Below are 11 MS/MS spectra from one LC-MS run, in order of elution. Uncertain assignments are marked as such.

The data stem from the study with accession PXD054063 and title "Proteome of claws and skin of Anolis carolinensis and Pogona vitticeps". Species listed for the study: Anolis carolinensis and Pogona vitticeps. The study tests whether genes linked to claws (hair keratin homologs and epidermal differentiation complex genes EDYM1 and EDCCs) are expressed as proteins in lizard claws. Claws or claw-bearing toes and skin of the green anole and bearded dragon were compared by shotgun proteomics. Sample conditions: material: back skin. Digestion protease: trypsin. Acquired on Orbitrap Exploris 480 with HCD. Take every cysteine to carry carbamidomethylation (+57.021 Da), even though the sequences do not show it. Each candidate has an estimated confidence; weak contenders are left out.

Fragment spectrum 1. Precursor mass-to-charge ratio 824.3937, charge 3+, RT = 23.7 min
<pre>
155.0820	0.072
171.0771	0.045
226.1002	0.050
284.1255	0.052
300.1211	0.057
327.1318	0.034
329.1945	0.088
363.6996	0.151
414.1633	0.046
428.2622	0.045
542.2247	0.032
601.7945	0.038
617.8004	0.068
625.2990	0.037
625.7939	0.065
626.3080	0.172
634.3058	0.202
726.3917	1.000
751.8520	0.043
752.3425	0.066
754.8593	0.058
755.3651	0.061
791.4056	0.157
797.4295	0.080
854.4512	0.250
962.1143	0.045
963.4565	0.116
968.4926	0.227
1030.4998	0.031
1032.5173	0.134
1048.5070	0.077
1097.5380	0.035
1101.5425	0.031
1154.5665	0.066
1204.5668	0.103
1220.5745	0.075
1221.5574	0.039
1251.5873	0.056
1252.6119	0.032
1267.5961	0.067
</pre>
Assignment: GDPGPAGPKGEPGSP[Oxidation]GENGAP[Oxidation]GQVGPR
ID confidence: 35%
Observed mass: 2470.159 Da
Peak annotations: 726.3917 is y7+; 854.4512 is y9+; 968.4926 is y10+; 634.3058 is y13++; 363.6996 is y7++; 963.4565 is b11+; 1204.5668 is b14+; 329.1945 is y3+; 797.4295 is y8+; 155.0820 is PG internal; 1267.5961 is y13+; 1154.5665 is y12+; 752.3425 is b17++; 625.7939 is y13-NH3++; 755.3651 is y16++ iso1; 754.8593 is y16++; 300.1211 is P[Oxidation]GE internal; 284.1255 is GEP internal; 414.1633 is P[Oxidation]GEN internal; 171.0771 is P[Oxidation]G internal; 428.2622 is y4+; 625.2990 is y13-H2O++; 1097.5380 is y11+; 327.1318 is b4+; 542.2247 is P[Oxidation]GENGA internal; 1101.5425 is y24++

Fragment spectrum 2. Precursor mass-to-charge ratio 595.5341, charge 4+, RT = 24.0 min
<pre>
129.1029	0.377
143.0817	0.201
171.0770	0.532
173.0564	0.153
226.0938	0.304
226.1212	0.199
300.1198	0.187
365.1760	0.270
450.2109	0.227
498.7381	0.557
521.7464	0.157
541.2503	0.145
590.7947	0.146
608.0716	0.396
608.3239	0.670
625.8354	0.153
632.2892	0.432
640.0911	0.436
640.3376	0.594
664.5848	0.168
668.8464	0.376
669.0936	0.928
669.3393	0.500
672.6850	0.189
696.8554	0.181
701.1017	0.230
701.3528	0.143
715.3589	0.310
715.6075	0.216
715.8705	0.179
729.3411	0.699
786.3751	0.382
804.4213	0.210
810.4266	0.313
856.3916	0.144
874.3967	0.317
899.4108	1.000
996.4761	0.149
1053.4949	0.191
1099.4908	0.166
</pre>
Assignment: GDTGAKGETGPAGVQGPP[Oxidation]GPP[Oxidation]GEEGK
ID confidence: 40%
Observed mass: 2378.107 Da
Peak annotations: 899.4108 is y9+; 729.3411 is y7+; 498.7381 is y10++; 632.2892 is y6+; 786.3751 is y8+; 129.1029 is y1-H2O+; 874.3967 is b10+; 365.1760 is y7++; 450.2109 is y9++; 226.1212 is GPA internal; 1053.4949 is y11+; 300.1198 is P[Oxidation]GE internal; 1099.4908 is b13+; 521.7464 is b12++; 173.0564 is b2+; 996.4761 is y10+; 590.7947 is b14-H2O++; 541.2503 is b13-H2O++; 856.3916 is b10-H2O+

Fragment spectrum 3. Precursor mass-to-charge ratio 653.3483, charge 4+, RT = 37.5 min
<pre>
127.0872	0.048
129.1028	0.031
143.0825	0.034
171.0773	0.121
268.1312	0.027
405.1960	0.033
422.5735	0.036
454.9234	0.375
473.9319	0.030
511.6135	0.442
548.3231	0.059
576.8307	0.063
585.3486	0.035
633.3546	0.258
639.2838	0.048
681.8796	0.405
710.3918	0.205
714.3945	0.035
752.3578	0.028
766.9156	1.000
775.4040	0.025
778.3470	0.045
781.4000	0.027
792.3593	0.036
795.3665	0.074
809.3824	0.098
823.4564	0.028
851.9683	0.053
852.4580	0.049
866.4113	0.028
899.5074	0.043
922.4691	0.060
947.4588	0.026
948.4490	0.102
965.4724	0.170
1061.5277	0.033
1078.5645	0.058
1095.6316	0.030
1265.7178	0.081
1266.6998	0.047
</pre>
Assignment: VGP[Oxidation]P[Oxidation]GPSGNIGLP[Oxidation]GPP[Oxidation]GPVGKEGAKGPR
ID confidence: 20%
Alternative assignments: VGPP[Oxidation]GP[Oxidation]SGNIGLP[Oxidation]GPP[Oxidation]GPVGKEGAKGPR [20%]
The peaks do not settle the modification site.
Observed mass: 2609.364 Da
Peak annotations under the best match: 766.9156 is y16++; 511.6135 is y16+++; 681.8796 is y14++; 454.9234 is y14+++; 633.3546 is y13++; 710.3918 is y15++; 965.4724 is b11+; 171.0773 is GP[Oxidation] internal; 948.4490 is b11-NH3+; 795.3665 is b9+; 576.8307 is y12++; 548.3231 is y11++; 1078.5645 is b12+; 851.9683 is y18++; 778.3470 is b9-NH3+; 899.5074 is y9+; 422.5735 is y13+++; 714.3945 is y7+; 585.3486 is y6+; 143.0825 is GP[Oxidation]-CO internal; 1061.5277 is b12-NH3+; 129.1028 is a2+; 473.9319 is y15+++; 1095.6316 is y11+; 823.4564 is y17++; 268.1312 is P[Oxidation]GP internal; 947.4588 is b11-H2O+

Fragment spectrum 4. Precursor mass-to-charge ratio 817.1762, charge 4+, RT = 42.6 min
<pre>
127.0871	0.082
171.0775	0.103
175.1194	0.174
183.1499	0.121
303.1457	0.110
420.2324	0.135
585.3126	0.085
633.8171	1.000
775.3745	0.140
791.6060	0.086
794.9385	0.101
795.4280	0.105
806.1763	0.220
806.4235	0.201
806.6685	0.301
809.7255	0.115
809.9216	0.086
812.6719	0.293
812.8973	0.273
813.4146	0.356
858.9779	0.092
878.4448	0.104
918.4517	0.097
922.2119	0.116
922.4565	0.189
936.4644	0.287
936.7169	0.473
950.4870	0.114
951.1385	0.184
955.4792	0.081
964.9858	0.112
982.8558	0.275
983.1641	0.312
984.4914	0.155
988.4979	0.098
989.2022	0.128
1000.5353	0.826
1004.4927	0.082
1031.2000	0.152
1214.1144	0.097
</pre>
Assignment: no peptide assigned
Observed mass: 3264.676 Da

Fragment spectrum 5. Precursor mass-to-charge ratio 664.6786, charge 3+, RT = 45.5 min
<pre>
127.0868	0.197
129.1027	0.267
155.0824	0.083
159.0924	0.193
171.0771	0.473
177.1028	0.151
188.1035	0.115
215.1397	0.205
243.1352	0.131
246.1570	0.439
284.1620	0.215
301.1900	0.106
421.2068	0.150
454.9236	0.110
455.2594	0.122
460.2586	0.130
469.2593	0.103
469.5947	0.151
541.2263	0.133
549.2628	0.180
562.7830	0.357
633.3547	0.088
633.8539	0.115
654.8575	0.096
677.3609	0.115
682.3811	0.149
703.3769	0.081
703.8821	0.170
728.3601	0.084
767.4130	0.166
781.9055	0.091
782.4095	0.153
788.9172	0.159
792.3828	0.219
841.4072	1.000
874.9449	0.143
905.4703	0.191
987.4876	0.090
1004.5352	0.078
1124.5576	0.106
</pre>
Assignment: IEWSKDEVVIDKSTDAR picked at isotope +1
ID confidence: 99%
Formula: C86H139N23O31; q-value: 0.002; Observed mass: 1991.014 Da (M+1 peak); Order taken from the database: I1-E2, S4-V8, S13-D15, A16-R17
Peak annotations: 246.1570 is y2+; 792.3828 is y7+; 215.1397 is a2+; 159.0924 is imm(W); 905.4703 is y8+; 549.2628 is y5+; 782.4095 is y14++ iso1; 874.9449 is y15++; 243.1352 is b2+; 677.3609 is y6+; 781.9055 is y14++; 987.4876 is b8+; 1004.5352 is y9+

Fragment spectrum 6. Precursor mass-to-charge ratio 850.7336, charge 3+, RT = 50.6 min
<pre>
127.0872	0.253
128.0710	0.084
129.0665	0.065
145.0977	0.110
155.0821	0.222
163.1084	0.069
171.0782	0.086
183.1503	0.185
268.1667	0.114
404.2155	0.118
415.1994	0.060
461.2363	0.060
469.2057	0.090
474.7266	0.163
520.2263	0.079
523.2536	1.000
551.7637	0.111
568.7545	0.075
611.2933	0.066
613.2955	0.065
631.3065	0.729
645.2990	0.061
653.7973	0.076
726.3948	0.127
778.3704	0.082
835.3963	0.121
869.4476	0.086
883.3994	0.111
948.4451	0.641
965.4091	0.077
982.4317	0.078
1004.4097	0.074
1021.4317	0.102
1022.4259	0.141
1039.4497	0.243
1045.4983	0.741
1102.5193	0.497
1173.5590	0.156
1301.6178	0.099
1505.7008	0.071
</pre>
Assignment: none found
Observed mass: 2549.179 Da

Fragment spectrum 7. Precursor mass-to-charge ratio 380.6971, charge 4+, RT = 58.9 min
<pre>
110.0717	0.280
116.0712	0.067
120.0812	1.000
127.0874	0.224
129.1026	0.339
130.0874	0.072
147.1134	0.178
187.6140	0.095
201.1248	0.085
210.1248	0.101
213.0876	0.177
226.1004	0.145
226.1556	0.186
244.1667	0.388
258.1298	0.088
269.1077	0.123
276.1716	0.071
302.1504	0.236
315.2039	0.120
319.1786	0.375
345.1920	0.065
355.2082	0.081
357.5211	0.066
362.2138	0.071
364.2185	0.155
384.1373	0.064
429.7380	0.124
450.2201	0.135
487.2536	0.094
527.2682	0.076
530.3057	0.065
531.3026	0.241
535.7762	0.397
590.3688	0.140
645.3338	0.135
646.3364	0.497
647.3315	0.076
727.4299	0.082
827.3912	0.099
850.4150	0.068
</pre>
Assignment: FRMPEMHFKAPK picked at isotope +1
ID confidence: 90%
Formula: C70H107N19O15S2; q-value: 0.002; Observed mass: 1518.759 Da (M+1 peak); Order taken from the database: F1-E5, F8-K9
Peak annotations: 120.0812 is imm(F); 244.1667 is y2+; 129.1026 is y1-H2O+; 110.0717 is imm(H); 226.1556 is y2-H2O+; 147.1134 is y1+; 364.2185 is y6++; 590.3688 is y5+; 429.7380 is y7++; 315.2039 is y3+; 258.1298 is b4-NH3++; 727.4299 is y6+; 130.0874 is y1-NH3+

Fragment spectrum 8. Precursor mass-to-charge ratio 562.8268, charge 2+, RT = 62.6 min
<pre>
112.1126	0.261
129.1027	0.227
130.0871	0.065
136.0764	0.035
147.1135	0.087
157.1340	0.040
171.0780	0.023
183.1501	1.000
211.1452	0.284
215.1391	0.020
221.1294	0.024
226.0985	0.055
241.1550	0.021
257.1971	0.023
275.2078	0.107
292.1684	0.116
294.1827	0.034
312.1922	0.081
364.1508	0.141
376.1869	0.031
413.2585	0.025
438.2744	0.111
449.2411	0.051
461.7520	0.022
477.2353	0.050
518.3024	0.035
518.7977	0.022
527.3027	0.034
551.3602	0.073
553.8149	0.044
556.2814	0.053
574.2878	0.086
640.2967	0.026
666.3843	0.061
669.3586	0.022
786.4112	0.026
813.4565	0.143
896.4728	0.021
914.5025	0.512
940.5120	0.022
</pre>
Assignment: [Delta:H(2)C(2)]-ALTFDIYKK
ID confidence: 55%
Observed mass: 1123.639 Da
Peak annotations: 183.1501 is a2+; 914.5025 is y7+; 211.1452 is b2+; 129.1027 is y1-H2O+; 813.4565 is y6+; 364.1508 is TFD internal; 292.1684 is YK internal; 438.2744 is y3+; 275.2078 is y2+; 147.1135 is y1+; 574.2878 is b5+; 312.1922 is b3+; 551.3602 is y4+; 130.0871 is y1-NH3+; 666.3843 is y5+; 556.2814 is b5-H2O+; 449.2411 is y7-NH3++; 477.2353 is LTFD internal; 553.8149 is precursor-H2O++; 136.0764 is imm(Y); 294.1827 is b3-H2O+; 376.1869 is FDI internal; 257.1971 is y2-H2O+; 669.3586 is b6-H2O+; 215.1391 is LT internal

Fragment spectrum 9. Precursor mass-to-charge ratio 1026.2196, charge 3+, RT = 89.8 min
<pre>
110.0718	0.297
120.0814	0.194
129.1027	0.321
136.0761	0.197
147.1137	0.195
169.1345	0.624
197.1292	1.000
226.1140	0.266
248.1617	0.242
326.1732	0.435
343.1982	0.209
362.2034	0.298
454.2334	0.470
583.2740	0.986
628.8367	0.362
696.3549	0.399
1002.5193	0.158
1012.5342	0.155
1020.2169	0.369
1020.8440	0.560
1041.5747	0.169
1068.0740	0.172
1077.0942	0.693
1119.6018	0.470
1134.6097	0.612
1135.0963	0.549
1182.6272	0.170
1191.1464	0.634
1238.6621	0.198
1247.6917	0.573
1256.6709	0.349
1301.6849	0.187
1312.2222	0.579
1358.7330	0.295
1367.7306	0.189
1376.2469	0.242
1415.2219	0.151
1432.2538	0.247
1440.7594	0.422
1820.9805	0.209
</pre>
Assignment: [Delta:H(2)C(2)]-VAEQELLDASERVQLLHTQNTSLINTK
ID confidence: 85%
Error: +5.5 ppm; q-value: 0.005; Observed mass: 3075.637 Da; Order taken from the database: V1-A2, S10-L16, T18-L23
Peak annotations: 197.1292 is b2+; 583.2740 is b5+; 1077.0942 is y19++; 1191.1464 is y21++; 169.1345 is a2+; 1134.6097 is y20++; 1312.2222 is y23++; 1247.6917 is y22++; 454.2334 is b4+; 1119.6018 is y10+; 326.1732 is b3+; 1440.7594 is y25++; 696.3549 is b6+; 1020.2169 is precursor-H2O+++; 628.8367 is y11++; 1256.6709 is y11+; 129.1027 is y1-H2O+; 362.2034 is y3+; 110.0718 is imm(H); 1432.2538 is y25-NH3++; 1376.2469 is y24++; 248.1617 is y2+; 1820.9805 is b16+; 1238.6621 is y11-H2O+; 147.1137 is y1+; 1367.7306 is y24-NH3++; 1301.6849 is b23++; 1068.0740 is y19-H2O++; 1182.6272 is y21-NH3++; 1041.5747 is y18++

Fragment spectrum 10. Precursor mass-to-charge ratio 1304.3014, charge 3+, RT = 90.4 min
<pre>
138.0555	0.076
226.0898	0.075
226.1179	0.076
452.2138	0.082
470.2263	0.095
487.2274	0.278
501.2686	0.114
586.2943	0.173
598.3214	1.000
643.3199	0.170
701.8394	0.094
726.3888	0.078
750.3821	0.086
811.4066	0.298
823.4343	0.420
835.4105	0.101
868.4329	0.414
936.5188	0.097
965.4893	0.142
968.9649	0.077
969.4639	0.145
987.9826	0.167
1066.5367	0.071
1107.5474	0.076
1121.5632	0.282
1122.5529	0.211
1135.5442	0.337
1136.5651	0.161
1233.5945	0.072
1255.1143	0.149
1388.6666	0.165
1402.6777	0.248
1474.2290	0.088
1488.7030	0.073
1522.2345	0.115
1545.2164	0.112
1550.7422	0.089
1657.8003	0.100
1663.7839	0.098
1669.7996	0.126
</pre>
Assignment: GRTGDVGPAGPP[Oxidation]GP[Oxidation]PGPP[Oxidation]GP[Oxidation]PGPPSGGFDFSFLPQPPQEK
ID confidence: 15%
Alternative assignments: GRTGDVGPAGPP[Oxidation]GPP[Oxidation]GP[Oxidation]PGP[Oxidation]PGPPSGGFDFSFLPQPPQEK [10%]; GRTGDVGPAGPP[Oxidation]GP[Oxidation]PGP[Oxidation]PGPP[Oxidation]GPPSGGFDFSFLPQPPQEK [10%]
The peaks do not settle the modification site.
Observed mass: 3909.882 Da
Peak annotations under the best match: 598.3214 is y5+; 823.4343 is y7+; 868.4329 is b10+; 1135.5442 is b13+; 811.4066 is b9+; 1121.5632 is y21++; 487.2274 is b5+; 1402.6777 is b16+; 586.2943 is b6+; 643.3199 is b7+; 987.9826 is y18++; 1388.6666 is y27++; 1255.1143 is y24++; 969.4639 is b22++ iso1; 965.4893 is b11+; 1669.7996 is b19+; 1522.2345 is y30++; 501.2686 is y4+; 835.4105 is b19++; 936.5188 is y8+; 701.8394 is b16++; 1550.7422 is y31++; 452.2138 is PPQE internal; 726.3888 is y6+; 968.9649 is b22++; 226.1179 is PQ internal

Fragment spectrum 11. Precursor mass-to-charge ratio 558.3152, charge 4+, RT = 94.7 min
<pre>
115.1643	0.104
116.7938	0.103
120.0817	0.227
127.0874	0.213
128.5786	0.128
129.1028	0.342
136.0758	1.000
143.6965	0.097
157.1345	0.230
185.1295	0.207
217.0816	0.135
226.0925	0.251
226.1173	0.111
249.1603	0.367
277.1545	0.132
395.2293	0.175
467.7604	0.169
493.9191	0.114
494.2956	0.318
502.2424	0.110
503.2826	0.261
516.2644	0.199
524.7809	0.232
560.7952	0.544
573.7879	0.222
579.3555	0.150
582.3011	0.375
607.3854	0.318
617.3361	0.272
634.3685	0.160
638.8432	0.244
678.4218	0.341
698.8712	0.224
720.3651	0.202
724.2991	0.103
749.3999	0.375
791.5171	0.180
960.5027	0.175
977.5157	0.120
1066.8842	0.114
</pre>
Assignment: IAPPSLVLYIDAGK[Carbamyl]DTMVKR
ID confidence: 55%
Observed mass: 2229.232 Da
Peak annotations: 136.0758 is imm(Y); 582.3011 is y10++; 749.3999 is y6+; 249.1603 is LY-CO internal; 678.4218 is b7+; 607.3854 is PPSLVL internal; 617.3361 is y5-NH3+; 638.8432 is y11++; 524.7809 is y9++; 157.1345 is a2+; 573.7879 is y10-NH3++; 185.1295 is b2+; 720.3651 is y12++; 516.2644 is y9-NH3++; 791.5171 is b8+; 395.2293 is PPSL internal; 960.5027 is y8-NH3+; 634.3685 is y5+; 579.3555 is b6+; 217.0816 is DT internal; 277.1545 is LY internal; 977.5157 is y8+